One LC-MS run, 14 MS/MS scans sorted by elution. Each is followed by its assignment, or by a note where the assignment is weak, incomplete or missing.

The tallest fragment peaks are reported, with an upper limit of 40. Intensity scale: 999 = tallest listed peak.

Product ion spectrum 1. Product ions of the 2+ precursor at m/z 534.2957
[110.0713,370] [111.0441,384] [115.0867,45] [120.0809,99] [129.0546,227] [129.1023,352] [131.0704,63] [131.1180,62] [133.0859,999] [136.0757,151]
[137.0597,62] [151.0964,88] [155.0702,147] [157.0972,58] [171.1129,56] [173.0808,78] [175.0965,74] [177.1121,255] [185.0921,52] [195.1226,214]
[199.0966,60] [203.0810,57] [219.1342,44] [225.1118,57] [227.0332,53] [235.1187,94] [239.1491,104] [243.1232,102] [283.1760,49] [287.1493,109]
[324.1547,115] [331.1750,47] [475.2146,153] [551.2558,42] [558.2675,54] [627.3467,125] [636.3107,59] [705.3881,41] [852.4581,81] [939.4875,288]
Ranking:
1. KPGASAISHTV: likely, 75%
Annotation:
[110.0713,370] [immonium H] [111.0441,384] [n/a] [115.0867,45] [n/a] [120.0809,99] [n/a] [129.0546,227] [n/a] [129.1023,352] [n/a] [131.0704,63] [n/a] [131.1180,62] [n/a] [133.0859,999] [n/a] [136.0757,151] [n/a]
[137.0597,62] [n/a] [151.0964,88] [n/a] [155.0702,147] [n/a] [157.0972,58] [n/a] [171.1129,56] [n/a] [173.0808,78] [n/a] [175.0965,74] [n/a] [177.1121,255] [n/a] [185.0921,52] [n/a] [195.1226,214] [n/a]
[199.0966,60] [n/a] [203.0810,57] [n/a] [219.1342,44] [y2] [225.1118,57] [n/a] [227.0332,53] [n/a] [235.1187,94] [n/a] [239.1491,104] [n/a] [243.1232,102] [n/a] [283.1760,49] [b3] [287.1493,109] [n/a]
[324.1547,115] [n/a] [331.1750,47] [n/a] [475.2146,153] [n/a] [551.2558,42] [n/a] [558.2675,54] [n/a] [627.3467,125] [y6] [636.3107,59] [n/a] [705.3881,41] [n/a] [852.4581,81] [n/a] [939.4875,288] [y10]

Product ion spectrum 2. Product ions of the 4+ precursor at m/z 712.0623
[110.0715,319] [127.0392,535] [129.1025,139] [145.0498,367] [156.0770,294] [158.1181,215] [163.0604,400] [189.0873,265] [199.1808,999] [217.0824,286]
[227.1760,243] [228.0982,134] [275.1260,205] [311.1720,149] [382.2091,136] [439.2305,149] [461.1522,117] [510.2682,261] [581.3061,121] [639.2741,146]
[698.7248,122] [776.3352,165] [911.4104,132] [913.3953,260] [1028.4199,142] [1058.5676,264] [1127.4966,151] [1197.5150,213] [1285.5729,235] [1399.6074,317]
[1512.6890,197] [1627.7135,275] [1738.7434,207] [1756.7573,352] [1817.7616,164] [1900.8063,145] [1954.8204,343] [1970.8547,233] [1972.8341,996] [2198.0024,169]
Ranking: unknown

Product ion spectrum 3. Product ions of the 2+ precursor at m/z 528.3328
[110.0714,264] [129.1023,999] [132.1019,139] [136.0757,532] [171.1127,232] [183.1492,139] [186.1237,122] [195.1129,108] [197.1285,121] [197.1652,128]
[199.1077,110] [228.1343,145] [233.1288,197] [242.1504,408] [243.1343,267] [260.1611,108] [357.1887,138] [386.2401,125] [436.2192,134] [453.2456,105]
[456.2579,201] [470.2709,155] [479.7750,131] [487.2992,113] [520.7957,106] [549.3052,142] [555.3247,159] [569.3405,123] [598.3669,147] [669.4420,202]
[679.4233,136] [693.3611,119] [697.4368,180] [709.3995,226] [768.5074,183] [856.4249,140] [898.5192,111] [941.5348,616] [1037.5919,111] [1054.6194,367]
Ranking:
1. KINNKVVQL: near certain, 98%
Modified residues: none | Elemental formula: C47H86N14O13 | Bond coverage: 5 of 8 | Taxon: Homo sapiens
Annotation:
[110.0714,264] [n/a] [129.1023,999] [n/a] [132.1019,139] [y1] [136.0757,532] [n/a] [171.1127,232] [n/a] [183.1492,139] [n/a] [186.1237,122] [n/a] [195.1129,108] [n/a] [197.1285,121] [n/a] [197.1652,128] [n/a]
[199.1077,110] [n/a] [228.1343,145] [n/a] [233.1288,197] [n/a] [242.1504,408] [y2-H2O] [243.1343,267] [y2-NH3] [260.1611,108] [y2] [357.1887,138] [n/a] [386.2401,125] [n/a] [436.2192,134] [n/a] [453.2456,105] [b4-NH3]
[456.2579,201] [n/a] [470.2709,155] [b4] [479.7750,131] [n/a] [487.2992,113] [n/a] [520.7957,106] [n/a] [549.3052,142] [n/a] [555.3247,159] [n/a] [569.3405,123] [n/a] [598.3669,147] [b5] [669.4420,202] [a6]
[679.4233,136] [b6-H2O] [693.3611,119] [n/a] [697.4368,180] [b6] [709.3995,226] [n/a] [768.5074,183] [n/a] [856.4249,140] [n/a] [898.5192,111] [n/a] [941.5348,616] [n/a] [1037.5919,111] [n/a] [1054.6194,367] [n/a]

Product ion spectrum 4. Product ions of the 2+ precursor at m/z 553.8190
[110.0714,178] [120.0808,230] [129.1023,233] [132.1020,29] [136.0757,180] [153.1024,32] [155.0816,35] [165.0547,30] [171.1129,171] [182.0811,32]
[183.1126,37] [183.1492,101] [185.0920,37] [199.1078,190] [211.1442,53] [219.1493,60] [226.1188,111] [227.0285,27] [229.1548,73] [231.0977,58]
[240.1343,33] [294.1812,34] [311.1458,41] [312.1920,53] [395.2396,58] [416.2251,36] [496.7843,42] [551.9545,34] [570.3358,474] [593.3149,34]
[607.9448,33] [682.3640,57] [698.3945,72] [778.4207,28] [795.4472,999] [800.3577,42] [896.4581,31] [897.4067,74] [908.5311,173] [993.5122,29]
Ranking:
1. TPLPQPNRAL: very likely, 95%
Modified residues: none | Elemental formula: C49H83N15O14 | Bond coverage: 5 of 9 | Taxon: Homo sapiens
Annotation:
[110.0714,178] [n/a] [120.0808,230] [n/a] [129.1023,233] [n/a] [132.1020,29] [y1] [136.0757,180] [n/a] [153.1024,32] [n/a] [155.0816,35] [n/a] [165.0547,30] [n/a] [171.1129,171] [a2] [182.0811,32] [n/a]
[183.1126,37] [n/a] [183.1492,101] [int. PL-CO] [185.0920,37] [n/a] [199.1078,190] [b2] [211.1442,53] [int. PL] [219.1493,60] [n/a] [226.1188,111] [int. PQ] [227.0285,27] [n/a] [229.1548,73] [n/a] [231.0977,58] [n/a]
[240.1343,33] [n/a] [294.1812,34] [b3-H2O] [311.1458,41] [n/a] [312.1920,53] [b3] [395.2396,58] [n/a] [416.2251,36] [n/a] [496.7843,42] [n/a] [551.9545,34] [n/a] [570.3358,474] [y5] [593.3149,34] [int. PQPNR]
[607.9448,33] [n/a] [682.3640,57] [n/a] [698.3945,72] [y6] [778.4207,28] [y7-NH3] [795.4472,999] [y7] [800.3577,42] [n/a] [896.4581,31] [n/a] [897.4067,74] [n/a] [908.5311,173] [y8] [993.5122,29] [n/a]

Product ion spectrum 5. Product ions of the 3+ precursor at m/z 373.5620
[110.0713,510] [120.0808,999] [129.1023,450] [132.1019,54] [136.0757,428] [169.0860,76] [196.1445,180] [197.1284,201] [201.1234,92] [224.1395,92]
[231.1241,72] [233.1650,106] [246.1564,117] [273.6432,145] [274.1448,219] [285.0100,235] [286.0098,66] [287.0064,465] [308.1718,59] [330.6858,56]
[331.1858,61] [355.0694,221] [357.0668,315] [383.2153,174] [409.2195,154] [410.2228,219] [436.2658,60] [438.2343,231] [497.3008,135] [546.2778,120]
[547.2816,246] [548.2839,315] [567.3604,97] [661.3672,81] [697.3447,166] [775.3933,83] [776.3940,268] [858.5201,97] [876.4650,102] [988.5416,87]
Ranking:
1. FIYKHGLKL: toss-up, 40%
Annotation:
[110.0713,510] [immonium H] [120.0808,999] [immonium F] [129.1023,450] [n/a] [132.1019,54] [y1] [136.0757,428] [immonium Y] [169.0860,76] [n/a] [196.1445,180] [n/a] [197.1284,201] [n/a] [201.1234,92] [n/a] [224.1395,92] [n/a]
[231.1241,72] [n/a] [233.1650,106] [a2] [246.1564,117] [n/a] [273.6432,145] [n/a] [274.1448,219] [n/a] [285.0100,235] [n/a] [286.0098,66] [n/a] [287.0064,465] [n/a] [308.1718,59] [int. HGL] [330.6858,56] [n/a]
[331.1858,61] [n/a] [355.0694,221] [n/a] [357.0668,315] [n/a] [383.2153,174] [n/a] [409.2195,154] [n/a] [410.2228,219] [n/a] [436.2658,60] [int. KHGL] [438.2343,231] [n/a] [497.3008,135] [n/a] [546.2778,120] [n/a]
[547.2816,246] [n/a] [548.2839,315] [n/a] [567.3604,97] [y5] [661.3672,81] [n/a] [697.3447,166] [n/a] [775.3933,83] [n/a] [776.3940,268] [n/a] [858.5201,97] [y7] [876.4650,102] [n/a] [988.5416,87] [n/a]

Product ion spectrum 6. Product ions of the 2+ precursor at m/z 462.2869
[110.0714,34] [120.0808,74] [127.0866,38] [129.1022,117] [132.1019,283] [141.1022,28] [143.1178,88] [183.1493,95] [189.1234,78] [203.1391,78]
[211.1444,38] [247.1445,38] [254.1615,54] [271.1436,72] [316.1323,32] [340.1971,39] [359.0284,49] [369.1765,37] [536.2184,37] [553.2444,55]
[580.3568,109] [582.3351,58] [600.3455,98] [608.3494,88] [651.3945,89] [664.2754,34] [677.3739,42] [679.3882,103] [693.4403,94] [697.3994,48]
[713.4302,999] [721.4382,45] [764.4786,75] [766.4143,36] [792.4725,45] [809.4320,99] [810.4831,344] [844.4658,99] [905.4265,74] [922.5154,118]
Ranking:
1. LPPRTGVAL: likely, 80%
Annotation:
[110.0714,34] [n/a] [120.0808,74] [n/a] [127.0866,38] [n/a] [129.1022,117] [n/a] [132.1019,283] [y1] [141.1022,28] [n/a] [143.1178,88] [n/a] [183.1493,95] [a2] [189.1234,78] [n/a] [203.1391,78] [y2]
[211.1444,38] [b2] [247.1445,38] [n/a] [254.1615,54] [int. PR] [271.1436,72] [n/a] [316.1323,32] [n/a] [340.1971,39] [n/a] [359.0284,49] [n/a] [369.1765,37] [n/a] [536.2184,37] [n/a] [553.2444,55] [n/a]
[580.3568,109] [n/a] [582.3351,58] [int. PRTGVA] [600.3455,98] [n/a] [608.3494,88] [int. PPRTGV] [651.3945,89] [n/a] [664.2754,34] [n/a] [677.3739,42] [n/a] [679.3882,103] [n/a] [693.4403,94] [a7] [697.3994,48] [n/a]
[713.4302,999] [y7] [721.4382,45] [b7] [764.4786,75] [a8] [766.4143,36] [n/a] [792.4725,45] [b8] [809.4320,99] [n/a] [810.4831,344] [y8] [844.4658,99] [n/a] [905.4265,74] [n/a] [922.5154,118] [n/a]

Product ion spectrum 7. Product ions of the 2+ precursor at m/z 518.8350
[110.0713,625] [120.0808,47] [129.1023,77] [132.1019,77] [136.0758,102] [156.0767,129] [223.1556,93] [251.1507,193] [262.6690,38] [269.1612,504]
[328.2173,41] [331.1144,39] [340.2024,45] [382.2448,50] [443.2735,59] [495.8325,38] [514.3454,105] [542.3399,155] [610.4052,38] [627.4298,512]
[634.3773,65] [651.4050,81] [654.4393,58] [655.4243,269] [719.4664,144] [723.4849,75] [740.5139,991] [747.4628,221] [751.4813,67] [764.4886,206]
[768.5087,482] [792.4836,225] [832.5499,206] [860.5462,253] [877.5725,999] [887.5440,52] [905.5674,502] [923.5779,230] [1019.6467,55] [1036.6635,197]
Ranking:
1. RGTKVILHL: very likely, 85%
Modified residues: none | Elemental formula: C47H85N15O11 | Bond coverage: 5 of 8
Annotation:
[110.0713,625] [immonium H] [120.0808,47] [n/a] [129.1023,77] [n/a] [132.1019,77] [y1] [136.0758,102] [n/a] [156.0767,129] [n/a] [223.1556,93] [n/a] [251.1507,193] [y2-H2O] [262.6690,38] [b5-H2O++] [269.1612,504] [y2]
[328.2173,41] [b6++] [331.1144,39] [n/a] [340.2024,45] [n/a] [382.2448,50] [y3] [443.2735,59] [b4] [495.8325,38] [n/a] [514.3454,105] [a5] [542.3399,155] [b5] [610.4052,38] [n/a] [627.4298,512] [a6]
[634.3773,65] [n/a] [651.4050,81] [n/a] [654.4393,58] [n/a] [655.4243,269] [b6] [719.4664,144] [n/a] [723.4849,75] [n/a] [740.5139,991] [a7] [747.4628,221] [n/a] [751.4813,67] [b7-NH3] [764.4886,206] [n/a]
[768.5087,482] [b7] [792.4836,225] [n/a] [832.5499,206] [n/a] [860.5462,253] [n/a] [877.5725,999] [a8] [887.5440,52] [n/a] [905.5674,502] [b8] [923.5779,230] [n/a] [1019.6467,55] [n/a] [1036.6635,197] [p]

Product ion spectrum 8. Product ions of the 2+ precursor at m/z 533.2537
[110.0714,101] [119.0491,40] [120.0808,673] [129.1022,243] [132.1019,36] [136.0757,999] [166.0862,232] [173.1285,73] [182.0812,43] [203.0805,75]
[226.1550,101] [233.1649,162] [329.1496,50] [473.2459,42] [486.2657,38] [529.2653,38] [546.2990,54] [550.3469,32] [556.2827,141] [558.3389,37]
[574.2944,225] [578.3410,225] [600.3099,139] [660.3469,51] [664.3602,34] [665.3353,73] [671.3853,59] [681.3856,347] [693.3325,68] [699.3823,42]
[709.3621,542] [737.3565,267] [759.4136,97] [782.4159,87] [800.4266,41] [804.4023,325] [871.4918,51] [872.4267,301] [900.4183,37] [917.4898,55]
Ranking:
1. RSASATYYF: very likely, 85%
Modified residues: none | Elemental formula: C49H68N12O15 | Bond coverage: 4 of 8 | Taxon: Homo sapiens
Annotation:
[110.0714,101] [n/a] [119.0491,40] [n/a] [120.0808,673] [immonium F] [129.1022,243] [n/a] [132.1019,36] [n/a] [136.0757,999] [immonium Y] [166.0862,232] [y1] [173.1285,73] [n/a] [182.0812,43] [n/a] [203.0805,75] [n/a]
[226.1550,101] [n/a] [233.1649,162] [n/a] [329.1496,50] [y2] [473.2459,42] [b5] [486.2657,38] [n/a] [529.2653,38] [n/a] [546.2990,54] [a6] [550.3469,32] [n/a] [556.2827,141] [b6-H2O] [558.3389,37] [n/a]
[574.2944,225] [b6] [578.3410,225] [n/a] [600.3099,139] [n/a] [660.3469,51] [n/a] [664.3602,34] [n/a] [665.3353,73] [n/a] [671.3853,59] [n/a] [681.3856,347] [n/a] [693.3325,68] [n/a] [699.3823,42] [n/a]
[709.3621,542] [a7] [737.3565,267] [b7] [759.4136,97] [n/a] [782.4159,87] [n/a] [800.4266,41] [n/a] [804.4023,325] [n/a] [871.4918,51] [n/a] [872.4267,301] [a8] [900.4183,37] [b8] [917.4898,55] [n/a]

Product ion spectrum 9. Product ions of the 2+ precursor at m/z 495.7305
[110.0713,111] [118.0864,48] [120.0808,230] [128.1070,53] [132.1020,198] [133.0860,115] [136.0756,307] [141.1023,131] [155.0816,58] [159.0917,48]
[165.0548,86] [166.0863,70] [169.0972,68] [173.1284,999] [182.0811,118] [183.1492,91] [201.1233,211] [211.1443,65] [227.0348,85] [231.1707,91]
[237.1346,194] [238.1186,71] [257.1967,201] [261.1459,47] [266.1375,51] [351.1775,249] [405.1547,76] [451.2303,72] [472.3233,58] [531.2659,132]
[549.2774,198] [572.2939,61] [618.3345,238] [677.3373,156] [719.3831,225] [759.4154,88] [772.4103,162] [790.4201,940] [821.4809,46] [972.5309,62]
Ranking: no confident match

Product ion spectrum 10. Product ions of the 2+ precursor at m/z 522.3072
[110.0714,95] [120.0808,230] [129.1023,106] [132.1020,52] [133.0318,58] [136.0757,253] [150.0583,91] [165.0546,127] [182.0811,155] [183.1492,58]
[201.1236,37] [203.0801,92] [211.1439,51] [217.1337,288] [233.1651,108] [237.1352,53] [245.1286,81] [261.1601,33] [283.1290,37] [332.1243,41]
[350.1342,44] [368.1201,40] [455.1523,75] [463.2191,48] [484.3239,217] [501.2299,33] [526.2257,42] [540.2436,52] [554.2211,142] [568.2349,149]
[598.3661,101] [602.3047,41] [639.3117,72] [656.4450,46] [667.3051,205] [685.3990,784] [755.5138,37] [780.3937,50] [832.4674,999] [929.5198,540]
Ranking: none found

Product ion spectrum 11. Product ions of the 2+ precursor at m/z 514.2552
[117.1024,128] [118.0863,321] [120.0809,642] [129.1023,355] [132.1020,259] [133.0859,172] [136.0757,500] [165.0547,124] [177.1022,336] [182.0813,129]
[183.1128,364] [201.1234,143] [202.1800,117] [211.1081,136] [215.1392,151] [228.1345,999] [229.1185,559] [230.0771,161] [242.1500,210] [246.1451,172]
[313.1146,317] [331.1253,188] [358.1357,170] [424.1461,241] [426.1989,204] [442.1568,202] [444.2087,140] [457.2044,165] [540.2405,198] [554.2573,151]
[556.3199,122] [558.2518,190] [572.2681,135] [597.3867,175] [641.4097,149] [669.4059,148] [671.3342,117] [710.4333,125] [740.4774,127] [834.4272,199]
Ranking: no peptide assigned

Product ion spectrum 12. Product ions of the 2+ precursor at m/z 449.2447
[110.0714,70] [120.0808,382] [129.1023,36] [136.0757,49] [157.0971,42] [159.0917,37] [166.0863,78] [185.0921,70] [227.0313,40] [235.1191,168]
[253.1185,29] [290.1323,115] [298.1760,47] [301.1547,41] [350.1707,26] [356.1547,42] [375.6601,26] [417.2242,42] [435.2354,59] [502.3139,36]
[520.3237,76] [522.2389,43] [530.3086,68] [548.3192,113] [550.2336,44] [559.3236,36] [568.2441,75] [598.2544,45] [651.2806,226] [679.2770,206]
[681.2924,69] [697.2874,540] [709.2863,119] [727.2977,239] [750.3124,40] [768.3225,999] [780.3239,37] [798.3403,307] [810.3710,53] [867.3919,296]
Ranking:
1. HPSLLPSF: very likely, 90%
Modified residues: none | Elemental formula: C43H64N10O11 | Bond coverage: 5 of 7 | Taxon: Homo sapiens
Annotation:
[110.0714,70] [immonium H] [120.0808,382] [immonium F] [129.1023,36] [n/a] [136.0757,49] [n/a] [157.0971,42] [n/a] [159.0917,37] [n/a] [166.0863,78] [y1] [185.0921,70] [n/a] [227.0313,40] [n/a] [235.1191,168] [b2]
[253.1185,29] [y2] [290.1323,115] [n/a] [298.1760,47] [int. PSL] [301.1547,41] [n/a] [350.1707,26] [y3] [356.1547,42] [n/a] [375.6601,26] [n/a] [417.2242,42] [b4-H2O] [435.2354,59] [b4] [502.3139,36] [n/a]
[520.3237,76] [a5] [522.2389,43] [n/a] [530.3086,68] [b5-H2O] [548.3192,113] [b5] [550.2336,44] [n/a] [559.3236,36] [n/a] [568.2441,75] [n/a] [598.2544,45] [n/a] [651.2806,226] [n/a] [679.2770,206] [n/a]
[681.2924,69] [n/a] [697.2874,540] [n/a] [709.2863,119] [n/a] [727.2977,239] [n/a] [750.3124,40] [n/a] [768.3225,999] [n/a] [780.3239,37] [n/a] [798.3403,307] [n/a] [810.3710,53] [n/a] [867.3919,296] [n/a]

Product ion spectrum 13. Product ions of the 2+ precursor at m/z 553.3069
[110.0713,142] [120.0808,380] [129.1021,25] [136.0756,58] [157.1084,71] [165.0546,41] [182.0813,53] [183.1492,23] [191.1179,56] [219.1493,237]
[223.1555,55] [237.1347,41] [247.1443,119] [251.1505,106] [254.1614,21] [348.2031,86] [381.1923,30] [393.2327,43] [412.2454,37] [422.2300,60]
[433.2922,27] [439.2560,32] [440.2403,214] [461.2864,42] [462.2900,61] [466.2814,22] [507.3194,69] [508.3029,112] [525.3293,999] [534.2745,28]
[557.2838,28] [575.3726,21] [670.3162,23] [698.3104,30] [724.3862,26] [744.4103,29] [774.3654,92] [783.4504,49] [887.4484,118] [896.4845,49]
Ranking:
1. RGRGRGFSRG: long shot, 35%
Annotation:
[110.0713,142] [n/a] [120.0808,380] [immonium F] [129.1021,25] [n/a] [136.0756,58] [n/a] [157.1084,71] [n/a] [165.0546,41] [n/a] [182.0813,53] [n/a] [183.1492,23] [n/a] [191.1179,56] [n/a] [219.1493,237] [n/a]
[223.1555,55] [n/a] [237.1347,41] [n/a] [247.1443,119] [n/a] [251.1505,106] [n/a] [254.1614,21] [n/a] [348.2031,86] [n/a] [381.1923,30] [n/a] [393.2327,43] [n/a] [412.2454,37] [n/a] [422.2300,60] [n/a]
[433.2922,27] [n/a] [439.2560,32] [n/a] [440.2403,214] [n/a] [461.2864,42] [n/a] [462.2900,61] [n/a] [466.2814,22] [n/a] [507.3194,69] [n/a] [508.3029,112] [n/a] [525.3293,999] [n/a] [534.2745,28] [n/a]
[557.2838,28] [n/a] [575.3726,21] [n/a] [670.3162,23] [n/a] [698.3104,30] [n/a] [724.3862,26] [n/a] [744.4103,29] [n/a] [774.3654,92] [n/a] [783.4504,49] [n/a] [887.4484,118] [n/a] [896.4845,49] [n/a]

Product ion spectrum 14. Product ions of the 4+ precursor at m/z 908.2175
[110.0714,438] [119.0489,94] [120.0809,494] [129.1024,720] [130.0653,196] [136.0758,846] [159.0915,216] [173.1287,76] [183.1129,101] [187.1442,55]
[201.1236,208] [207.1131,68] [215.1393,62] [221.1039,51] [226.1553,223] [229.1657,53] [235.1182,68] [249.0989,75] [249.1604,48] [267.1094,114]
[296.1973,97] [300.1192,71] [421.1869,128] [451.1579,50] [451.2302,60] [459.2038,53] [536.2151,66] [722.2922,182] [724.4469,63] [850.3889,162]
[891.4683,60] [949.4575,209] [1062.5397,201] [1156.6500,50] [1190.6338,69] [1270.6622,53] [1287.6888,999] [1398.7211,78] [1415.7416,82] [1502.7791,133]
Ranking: no reliable match

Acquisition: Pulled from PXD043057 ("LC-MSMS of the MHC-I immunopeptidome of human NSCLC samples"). Origin (species): Homo sapiens. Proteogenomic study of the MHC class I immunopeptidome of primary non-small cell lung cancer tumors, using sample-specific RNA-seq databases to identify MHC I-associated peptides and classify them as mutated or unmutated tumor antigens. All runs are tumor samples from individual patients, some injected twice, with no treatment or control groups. Conditions of this sample: material: lung tumor tissue; clinical group: non-small cell lung carcinoma; extract: MHC class I immunoprecipitation (W6/32), eluted peptides. These peptides were analyzed without prior protease digestion. The measurements were made on orbitrap.